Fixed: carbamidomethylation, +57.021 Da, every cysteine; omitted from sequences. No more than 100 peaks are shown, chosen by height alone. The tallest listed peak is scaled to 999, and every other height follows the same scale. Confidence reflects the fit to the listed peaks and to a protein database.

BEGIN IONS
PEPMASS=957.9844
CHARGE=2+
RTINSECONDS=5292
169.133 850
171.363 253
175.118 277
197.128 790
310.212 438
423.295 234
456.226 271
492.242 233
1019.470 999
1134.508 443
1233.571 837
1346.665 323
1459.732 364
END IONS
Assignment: MGAPVLLVDGAGNLDESTR
Chance of being right: 0.90
Mods: none
Mass error: +1.3 ppm
Share of listed intensity explained: 96%
Cleavages seen: 7 of 18
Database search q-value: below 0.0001
Measured neutral mass: 1913.954 Da
Residues whose order the peaks leave open: M1-V5, G10-D15, E16-T18
Fragment ions: 1019.470 [y10], 169.133 [int PV-CO], 1233.571 [y12], 197.128 [int PV], 1134.508 [y11], 310.212 [int PVL], 1459.732 [y14], 1346.665 [y13], 175.118 [y1], 456.226 [b5], 423.295 [int PVLL], 492.242 [y4]

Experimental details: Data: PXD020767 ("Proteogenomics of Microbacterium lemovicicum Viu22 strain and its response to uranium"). organism=Microbacterium sp. LEw-1055. Experimental condition: strain: Viu22. The peptides come from proteins digested with trypsin. Instrument: Q Exactive HF.